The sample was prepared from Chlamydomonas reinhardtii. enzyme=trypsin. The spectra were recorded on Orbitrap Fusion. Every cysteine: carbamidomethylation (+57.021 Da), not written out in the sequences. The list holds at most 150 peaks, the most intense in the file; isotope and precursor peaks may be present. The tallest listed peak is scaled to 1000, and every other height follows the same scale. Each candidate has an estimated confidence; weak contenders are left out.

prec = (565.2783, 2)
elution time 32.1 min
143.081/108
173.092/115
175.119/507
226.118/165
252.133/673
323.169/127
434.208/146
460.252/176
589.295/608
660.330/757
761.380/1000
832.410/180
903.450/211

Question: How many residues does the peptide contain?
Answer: 11 amino acid residues.

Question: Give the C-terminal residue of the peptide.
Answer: Arginine (R)

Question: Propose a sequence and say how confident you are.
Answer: EPAATAEAVDR (99%)

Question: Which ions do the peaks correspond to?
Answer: 175.119 -> y1, 460.252 -> y4, 589.295 -> y5, 660.330 -> y6, 761.380 -> y7, 832.410 -> y8, 903.450 -> y9, 143.081 -> int. AA, 173.092 -> int. AT

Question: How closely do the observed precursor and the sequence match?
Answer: The theoretical value, m/z 565.2778, yields a relative error of +0.8 ppm.

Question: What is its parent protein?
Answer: NIF system FeS cluster assembly NifU C-terminal domain-containing protein (CHLRE_17g710800v5, A0A2K3CPL6), residues 417 to 427.

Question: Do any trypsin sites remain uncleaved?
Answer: Count: 0.

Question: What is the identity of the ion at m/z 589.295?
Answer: The annotation at m/z 589.295 is y5, which stands for the last 5 residues (EAVDR), charge 1+.